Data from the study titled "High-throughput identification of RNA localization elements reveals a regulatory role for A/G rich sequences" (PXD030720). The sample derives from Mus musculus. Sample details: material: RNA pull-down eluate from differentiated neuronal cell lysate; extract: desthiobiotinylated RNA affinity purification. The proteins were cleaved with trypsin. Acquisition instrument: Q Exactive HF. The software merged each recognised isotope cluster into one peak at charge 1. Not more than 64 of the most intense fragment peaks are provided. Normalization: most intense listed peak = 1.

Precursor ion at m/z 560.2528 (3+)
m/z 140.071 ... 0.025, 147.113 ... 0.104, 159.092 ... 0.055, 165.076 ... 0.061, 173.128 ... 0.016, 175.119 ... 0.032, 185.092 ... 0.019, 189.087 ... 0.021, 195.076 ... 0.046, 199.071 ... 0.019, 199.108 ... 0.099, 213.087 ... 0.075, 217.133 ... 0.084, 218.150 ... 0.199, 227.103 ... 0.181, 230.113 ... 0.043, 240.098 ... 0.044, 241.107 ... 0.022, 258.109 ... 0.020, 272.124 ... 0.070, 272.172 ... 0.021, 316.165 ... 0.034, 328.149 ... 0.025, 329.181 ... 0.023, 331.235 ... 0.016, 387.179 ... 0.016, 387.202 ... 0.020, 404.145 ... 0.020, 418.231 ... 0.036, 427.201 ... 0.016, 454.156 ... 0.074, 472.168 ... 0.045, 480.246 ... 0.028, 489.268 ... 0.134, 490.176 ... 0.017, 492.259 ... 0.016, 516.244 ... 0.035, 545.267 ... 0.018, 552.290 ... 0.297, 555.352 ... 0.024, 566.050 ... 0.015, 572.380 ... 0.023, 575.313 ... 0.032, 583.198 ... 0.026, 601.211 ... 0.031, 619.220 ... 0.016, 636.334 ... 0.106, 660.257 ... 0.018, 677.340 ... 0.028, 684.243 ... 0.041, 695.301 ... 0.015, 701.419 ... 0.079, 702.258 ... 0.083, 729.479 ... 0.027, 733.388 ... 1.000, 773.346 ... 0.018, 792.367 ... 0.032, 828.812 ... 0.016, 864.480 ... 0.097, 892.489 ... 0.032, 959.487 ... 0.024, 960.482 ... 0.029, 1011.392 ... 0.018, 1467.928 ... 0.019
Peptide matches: {"ETDGSETPEPFAAEAK": "99%"}
Modified residues: none; Elemental formula: C71H107N17O30; Calculated monoisotopic mass: 1677.7370 Da; Protein's organism: Mus musculus; Order taken from the database: E1-S5, P8-E9, A13-E14
Identified fragments:
m/z 147.113: y1+
m/z 199.108: TP internal
m/z 213.087: b2-H2O+
m/z 218.150: y2+
m/z 227.103: PE internal
m/z 272.124: AAE internal
m/z 316.165: PFA internal
m/z 328.149: ETP internal
m/z 329.181: y3-H2O+
m/z 387.202: PFAA internal
m/z 418.231: y4+
m/z 472.168: b5-H2O+
m/z 480.246: y9++
m/z 489.268: y5+
m/z 490.176: b5+
m/z 516.244: PFAAE internal
m/z 601.211: b6-H2O+
m/z 619.220: b6+
m/z 636.334: y6+
m/z 702.258: b7-H2O+
m/z 733.388: y7+
m/z 959.487: y9+
m/z 960.482: y9+ iso1